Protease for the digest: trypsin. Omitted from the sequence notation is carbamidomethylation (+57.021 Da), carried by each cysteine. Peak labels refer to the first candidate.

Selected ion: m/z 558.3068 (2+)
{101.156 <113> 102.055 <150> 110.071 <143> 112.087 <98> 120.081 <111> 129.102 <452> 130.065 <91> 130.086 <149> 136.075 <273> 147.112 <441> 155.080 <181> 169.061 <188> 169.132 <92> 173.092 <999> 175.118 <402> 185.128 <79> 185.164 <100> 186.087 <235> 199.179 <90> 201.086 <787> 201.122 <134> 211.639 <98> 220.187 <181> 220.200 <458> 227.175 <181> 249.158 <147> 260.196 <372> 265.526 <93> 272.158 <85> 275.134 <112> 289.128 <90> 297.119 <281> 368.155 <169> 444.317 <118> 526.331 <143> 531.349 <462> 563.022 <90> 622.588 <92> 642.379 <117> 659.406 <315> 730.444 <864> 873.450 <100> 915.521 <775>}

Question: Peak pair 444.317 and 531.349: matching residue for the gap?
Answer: The gap comes to 87.032. The residue that fits is serine (S), residue mass 87.032.

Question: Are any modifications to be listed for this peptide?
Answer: No, none to report.

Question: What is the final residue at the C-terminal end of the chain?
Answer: That is lysine (K).

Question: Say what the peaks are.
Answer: imm. E (102.055), y1-18 (129.102), y1-17 (130.086), y1 (147.112), a2 (173.092), internal-AI (185.128), internal-GQ (186.087), internal-IL-28 (199.179), b2 (201.086), internal-IL (227.175), y2 (260.196), internal-SAI (272.158), b4-18 (368.155), y4 (444.317), y5 (531.349), y6-17 (642.379), y6 (659.406), y7 (730.444), y9 (915.521)

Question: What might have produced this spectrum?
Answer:
1. AEGQAQSAILK (99%)

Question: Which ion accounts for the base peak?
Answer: The identity of the m/z 173.092 peak is a2: the first 2 residues (AE), charge 1+, minus CO.

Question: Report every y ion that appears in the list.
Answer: y1, y2, y4, y5, y6, y7 and y9.

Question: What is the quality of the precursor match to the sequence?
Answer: Calculated m/z 558.3064 implies an error of +0.7 ppm.

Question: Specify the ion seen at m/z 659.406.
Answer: That peak, m/z 659.406, is y6: the last 6 residues (QSAILK), charge 1+.